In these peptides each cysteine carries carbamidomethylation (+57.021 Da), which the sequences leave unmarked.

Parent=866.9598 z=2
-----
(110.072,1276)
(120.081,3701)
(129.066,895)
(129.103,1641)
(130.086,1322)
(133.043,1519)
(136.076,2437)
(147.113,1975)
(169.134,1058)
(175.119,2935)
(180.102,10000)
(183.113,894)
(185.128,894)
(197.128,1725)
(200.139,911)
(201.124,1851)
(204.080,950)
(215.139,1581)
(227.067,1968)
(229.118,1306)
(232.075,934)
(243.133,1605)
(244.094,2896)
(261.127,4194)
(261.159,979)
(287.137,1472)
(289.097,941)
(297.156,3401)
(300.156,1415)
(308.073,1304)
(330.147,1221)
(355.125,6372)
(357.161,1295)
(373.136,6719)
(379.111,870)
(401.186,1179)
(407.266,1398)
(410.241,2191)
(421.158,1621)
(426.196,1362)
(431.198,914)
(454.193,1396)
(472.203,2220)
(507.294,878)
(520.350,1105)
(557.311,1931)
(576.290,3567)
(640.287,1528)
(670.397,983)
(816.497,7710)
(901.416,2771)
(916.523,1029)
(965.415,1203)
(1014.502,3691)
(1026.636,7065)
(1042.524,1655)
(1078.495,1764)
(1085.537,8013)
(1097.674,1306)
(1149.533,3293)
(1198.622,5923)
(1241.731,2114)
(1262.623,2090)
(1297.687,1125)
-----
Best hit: LM[Oxidation]CAGSAPLPAQLFLK
Reliability: secure
Close rivals: none in contention
Mods: oxidation on M2; Error: -0.1 ppm; Backbone bonds with an ion: 9 of 15; Precursor neutral mass: 1731.905 Da
Fragment assignments:
816.50,y7
1026.64,y9
261.13,b2
120.08,immonium F
297.16,int PAQ
410.24,int LPAQ
1241.73,y12
147.11,y1
557.31,int PAQLF
197.13,b2-CH4SO
129.10,y1-H2O
421.16,b3
133.04,immonium C(cam)
287.14,int AGSA
407.27,y3
130.09,y1-NH3
1097.67,y10
357.16,b3-CH4SO
520.35,y4
670.40,int PAQLFL
289.10,int CAG
507.29,int PLPAQ
379.11,int M[Oxidation]CA

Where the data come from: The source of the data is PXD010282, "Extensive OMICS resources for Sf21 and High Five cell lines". The study covers Spodoptera frugiperda and Trichoplusia ni. Experimental condition: strain: Sf21; material: cells; extract: tryptic peptides, high pH reversed-phase prefractionated; method: MaxQuant Andromeda peak list, HCD FTMS. Proteolysis was carried out with trypsin. Fragment peaks have been charge-reduced to 1+ wherever their charge could be determined.